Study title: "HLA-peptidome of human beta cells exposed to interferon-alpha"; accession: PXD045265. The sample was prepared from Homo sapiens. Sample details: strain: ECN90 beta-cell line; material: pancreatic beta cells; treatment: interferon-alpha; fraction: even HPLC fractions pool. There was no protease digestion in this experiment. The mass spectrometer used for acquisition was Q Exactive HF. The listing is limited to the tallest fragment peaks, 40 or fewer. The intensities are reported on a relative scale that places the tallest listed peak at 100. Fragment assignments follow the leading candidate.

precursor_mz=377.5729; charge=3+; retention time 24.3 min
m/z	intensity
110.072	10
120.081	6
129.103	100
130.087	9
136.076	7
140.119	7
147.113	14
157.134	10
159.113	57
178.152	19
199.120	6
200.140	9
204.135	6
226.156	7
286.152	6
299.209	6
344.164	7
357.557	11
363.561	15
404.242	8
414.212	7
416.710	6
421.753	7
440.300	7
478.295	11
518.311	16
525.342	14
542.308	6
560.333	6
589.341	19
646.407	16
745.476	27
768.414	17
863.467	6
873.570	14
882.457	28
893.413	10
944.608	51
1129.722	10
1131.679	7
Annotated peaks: {"147.113": "y1 +K", "204.135": "y2 +G", "518.311": "y4 +WK", "646.407": "y5 +K", "745.476": "y6 +V", "873.570": "y7 +K", "944.608": "y8 +A", "129.103": "y1-H2O", "130.087": "y1-NH3", "159.113": "a2", "299.209": "internal VAK"}
Sequences that fit: {"SVAKVKWKGK": "99%"}
Modifications: none; Elemental formula: C53H91N15O12; Theoretical neutral mass: 1129.6972 Da; Precursor error: -0.3 ppm; Share of listed intensity explained: 52%; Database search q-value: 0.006; Species: Homo sapiens; Neutral mass: 1129.697 Da; Order not shown by the fragments: S1-V2, W7-K8